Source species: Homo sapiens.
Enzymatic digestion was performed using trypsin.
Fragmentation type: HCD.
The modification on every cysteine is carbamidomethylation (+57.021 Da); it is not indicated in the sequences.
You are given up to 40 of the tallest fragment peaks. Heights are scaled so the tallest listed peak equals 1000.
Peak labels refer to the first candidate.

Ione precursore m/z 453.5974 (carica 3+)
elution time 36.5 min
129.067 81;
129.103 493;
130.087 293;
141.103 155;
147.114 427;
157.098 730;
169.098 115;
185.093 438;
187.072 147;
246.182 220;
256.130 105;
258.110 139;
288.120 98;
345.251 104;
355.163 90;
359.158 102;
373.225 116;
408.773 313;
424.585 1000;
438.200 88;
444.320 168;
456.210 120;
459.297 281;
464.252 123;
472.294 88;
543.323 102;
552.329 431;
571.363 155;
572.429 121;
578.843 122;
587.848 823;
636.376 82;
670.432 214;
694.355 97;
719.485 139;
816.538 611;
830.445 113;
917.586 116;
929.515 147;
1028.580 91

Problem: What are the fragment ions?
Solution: 147.114 y1; 246.182 y2; 345.251 y3; 444.320 y4; 719.485 y6; 816.538 y7; 408.773 y7 2+; 917.586 y8; 459.297 y8 2+; 552.329 y10 2+; 587.848 y11 2+; 636.376 y12 2+; 424.585 y12 3+; 185.093 b2; 256.130 b3; 129.103 y1-H2O; 130.087 y1-NH3; 543.323 y10-H2O 2+; 578.843 y11-H2O 2+; 157.098 a2; 129.067 internal AG; 141.103 internal PA-CO; 169.098 internal PA; 187.072 internal GE; 258.110 internal AGE; 288.120 internal GET; 355.163 internal PAGE; 359.158 internal AGET; 373.225 internal PFK; 456.210 internal PAGET; 472.294 internal PFKV; 571.363 internal PFKVV; 670.432 internal PFKVVV

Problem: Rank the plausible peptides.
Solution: SPAGETPFKVVVK [high, 99%]